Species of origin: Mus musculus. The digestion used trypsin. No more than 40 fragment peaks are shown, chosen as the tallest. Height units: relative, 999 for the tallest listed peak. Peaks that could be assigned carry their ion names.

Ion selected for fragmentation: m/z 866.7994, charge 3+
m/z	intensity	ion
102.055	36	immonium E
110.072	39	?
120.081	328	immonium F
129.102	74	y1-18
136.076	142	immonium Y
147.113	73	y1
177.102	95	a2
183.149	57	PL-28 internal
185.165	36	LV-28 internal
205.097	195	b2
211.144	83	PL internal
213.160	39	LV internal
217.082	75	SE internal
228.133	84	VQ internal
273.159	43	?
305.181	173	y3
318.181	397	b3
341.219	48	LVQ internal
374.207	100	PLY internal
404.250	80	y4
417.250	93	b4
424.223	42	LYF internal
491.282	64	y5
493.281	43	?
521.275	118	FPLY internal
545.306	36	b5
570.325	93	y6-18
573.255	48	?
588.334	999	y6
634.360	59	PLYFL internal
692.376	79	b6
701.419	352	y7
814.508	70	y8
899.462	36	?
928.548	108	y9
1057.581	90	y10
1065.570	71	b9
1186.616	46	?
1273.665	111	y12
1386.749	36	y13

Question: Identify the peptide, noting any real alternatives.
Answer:
* GFLVQFPLYFLSEENLLPSVGTK 99%

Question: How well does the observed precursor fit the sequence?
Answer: Theoretical m/z 866.8000; mass error -0.7 ppm.

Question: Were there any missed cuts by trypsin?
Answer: None were missed.

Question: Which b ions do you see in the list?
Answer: b2, b3, b4, b5, b6 and b9.

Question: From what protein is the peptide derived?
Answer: Phospholipase D1 (Pld1, Q9Z280), residues 1042 to 1064.